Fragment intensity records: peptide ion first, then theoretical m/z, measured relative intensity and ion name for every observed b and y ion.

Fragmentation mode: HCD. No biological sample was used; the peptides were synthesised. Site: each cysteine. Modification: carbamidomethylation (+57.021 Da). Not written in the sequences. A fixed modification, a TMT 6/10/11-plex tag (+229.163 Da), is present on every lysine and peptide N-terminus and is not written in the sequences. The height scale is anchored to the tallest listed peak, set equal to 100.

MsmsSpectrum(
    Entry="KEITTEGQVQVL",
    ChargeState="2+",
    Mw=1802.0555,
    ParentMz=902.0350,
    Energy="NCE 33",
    Mz=[132.102,231.170,359.229,580.850,587.428,609.361,673.390,716.471,722.924,786.953,829.555,836.488,930.602,1031.650,1160.693,1217.714,1345.773,1444.841],
    height=[4.0,3.0,3.0,10.0,2.0,6.0,79.0,3.0,63.0,100.0,3.0,26.0,3.0,2.0,4.0,3.0,10.0,7.0],
    annotation=["y1","y2","y3","b6 2+","b1","b7 2+","b8 2+","b2","b9 2+","b10 2+","b3","b11 2+","b4","b5","b6","b7","b8","b9"]
)

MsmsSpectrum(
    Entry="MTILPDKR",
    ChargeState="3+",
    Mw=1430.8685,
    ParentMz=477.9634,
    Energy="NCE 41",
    Mz=[175.119,266.692,361.211,372.732,429.274,462.258,485.816,532.377,536.340,575.342,688.427,744.457,857.541,900.506,970.625,1071.672],
    height=[27.0,100.0,14.0,3.0,2.0,45.0,1.0,11.0,4.0,32.0,14.0,8.0,3.0,9.0,2.0,2.0],
    annotation=["y1","y2 2+","b1","y4 2+","y5 2+","b2","y6 2+","y2","y7 2+","b3","b4","y4","y5","b6","y6","y7"]
)

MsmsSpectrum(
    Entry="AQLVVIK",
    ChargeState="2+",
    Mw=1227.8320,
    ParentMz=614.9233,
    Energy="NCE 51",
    Mz=[301.207,376.276,429.266,489.360,542.350,588.428,641.418,687.497,740.487],
    height=[65.0,23.0,100.0,13.0,53.0,6.0,24.0,2.0,3.0],
    annotation=["b1","y1","b2","y2","b3","y3","b4","y4","b5"]
)

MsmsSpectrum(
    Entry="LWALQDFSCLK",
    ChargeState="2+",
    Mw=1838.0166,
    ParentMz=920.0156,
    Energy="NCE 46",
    Mz=[343.254,376.276,489.360,529.334,600.371,649.390,713.455,736.422,841.513,883.491,956.540,998.518],
    height=[100.0,27.0,11.0,58.0,42.0,7.0,10.0,7.0,3.0,6.0,9.0,3.0],
    annotation=["b1","y1","y2","b2","b3","y3","b4","y4","b5","y5","b6","y6"]
)

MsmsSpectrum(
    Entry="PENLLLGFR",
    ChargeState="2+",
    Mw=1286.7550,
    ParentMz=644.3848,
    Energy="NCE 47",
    Mz=[175.119,322.187,327.223,379.209,456.266,492.293,570.308,605.377,683.393,718.461,796.477,832.504,909.561,961.547,966.582],
    height=[98.0,10.0,2.0,22.0,34.0,16.0,100.0,11.0,64.0,9.0,26.0,14.0,4.0,3.0,4.0],
    annotation=["y1","y2","b1","y3","b2","y4","b3","y5","b4","y6","b5","y7","b6","y8","b7"]
)

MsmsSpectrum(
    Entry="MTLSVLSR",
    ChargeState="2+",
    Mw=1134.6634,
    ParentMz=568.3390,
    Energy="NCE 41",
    Mz=[175.119,262.151,361.211,375.235,462.258,474.303,561.336,575.342,662.374,674.420,761.443,775.467,874.527],
    height=[73.0,11.0,24.0,8.0,29.0,6.0,14.0,32.0,100.0,12.0,36.0,25.0,12.0],
    annotation=["y1","y2","b1","y3","b2","y4","y5","b3","b4","y6","b5","y7","b6"]
)